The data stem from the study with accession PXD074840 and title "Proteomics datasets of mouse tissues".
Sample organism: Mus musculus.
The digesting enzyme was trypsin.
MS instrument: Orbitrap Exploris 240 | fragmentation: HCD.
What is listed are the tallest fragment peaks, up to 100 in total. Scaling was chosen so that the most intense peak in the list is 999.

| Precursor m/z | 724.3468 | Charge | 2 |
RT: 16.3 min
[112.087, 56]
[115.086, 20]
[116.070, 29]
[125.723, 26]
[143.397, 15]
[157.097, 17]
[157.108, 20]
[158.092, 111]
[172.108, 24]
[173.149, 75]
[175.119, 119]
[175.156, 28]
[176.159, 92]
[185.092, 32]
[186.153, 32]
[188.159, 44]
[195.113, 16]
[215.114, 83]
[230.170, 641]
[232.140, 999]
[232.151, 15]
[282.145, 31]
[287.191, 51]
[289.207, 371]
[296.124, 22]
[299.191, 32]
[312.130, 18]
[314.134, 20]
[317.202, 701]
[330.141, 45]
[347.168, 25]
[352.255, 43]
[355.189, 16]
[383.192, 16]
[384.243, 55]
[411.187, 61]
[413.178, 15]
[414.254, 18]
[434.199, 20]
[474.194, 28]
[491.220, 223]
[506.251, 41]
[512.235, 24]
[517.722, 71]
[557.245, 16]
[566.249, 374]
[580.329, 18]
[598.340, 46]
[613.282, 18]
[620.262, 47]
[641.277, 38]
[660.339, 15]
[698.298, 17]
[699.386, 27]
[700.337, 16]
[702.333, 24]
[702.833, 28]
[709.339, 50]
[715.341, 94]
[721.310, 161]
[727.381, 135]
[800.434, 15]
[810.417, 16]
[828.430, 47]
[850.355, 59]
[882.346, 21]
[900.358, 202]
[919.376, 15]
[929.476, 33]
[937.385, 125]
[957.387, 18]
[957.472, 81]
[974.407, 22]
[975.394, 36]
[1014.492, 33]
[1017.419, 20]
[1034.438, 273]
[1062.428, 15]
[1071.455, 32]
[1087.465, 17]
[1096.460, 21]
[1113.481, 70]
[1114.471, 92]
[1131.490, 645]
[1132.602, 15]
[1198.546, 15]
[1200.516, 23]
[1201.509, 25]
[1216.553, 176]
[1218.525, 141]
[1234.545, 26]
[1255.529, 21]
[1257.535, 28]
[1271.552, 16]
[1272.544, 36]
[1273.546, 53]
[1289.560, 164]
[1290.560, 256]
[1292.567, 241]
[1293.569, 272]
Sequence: [+229.1629]-SPPSETEGSDGR
Confidence: confident, 99%
Mods: a TMT 6/10/11-plex tag on the N-terminus
Chemical formula: C55[13C]4H95N16[15N]O25
Calculated mass: 1446.6790 Da
Error: +0.1 ppm
Backbone bonds with an ion: 11 of 11
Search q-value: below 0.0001
Measured neutral mass: 1446.679 Da
Order taken from the database: none
Assignments:
m/z 232.140: y2
m/z 317.202: b1
m/z 1131.490: y11
m/z 230.170: tag ion
m/z 566.249: y11^2+
m/z 289.207: a1
m/z 1034.438: y10
m/z 491.220: y5
m/z 1216.553: b10
m/z 721.310: y7
m/z 727.381: b5
m/z 937.385: y9
m/z 175.119: y1
m/z 158.092: y1-17
m/z 715.341: p-18^2+
m/z 1114.471: y11-17
m/z 215.114: y2-17
m/z 957.472: b7
m/z 517.722: y10^2+
m/z 1113.481: y11-18
m/z 411.187: internal PPSE
m/z 850.355: y8
m/z 112.087: R-17 immonium
m/z 828.430: b6
m/z 620.262: y6
m/z 598.340: b4
m/z 330.141: y3-17
m/z 641.277: internal PPSETE
m/z 1014.492: b8
m/z 929.476: a7
m/z 185.092: internal PS
m/z 282.145: internal PPS
m/z 474.194: y5-17
m/z 699.386: a5
m/z 347.168: y3
m/z 512.235: internal PPSET
m/z 296.124: internal PSE-18
m/z 157.108: y1-18
m/z 314.134: internal PSE
m/z 434.199: y4
m/z 1017.419: y10-17
m/z 580.329: b4-18
m/z 414.254: b2
m/z 157.097: internal PS-28
m/z 810.417: b6-18
m/z 557.245: y11-18^2+
m/z 195.113: internal PP
m/z 919.376: y9-18
m/z 800.434: a6
m/z 1198.546: b10-18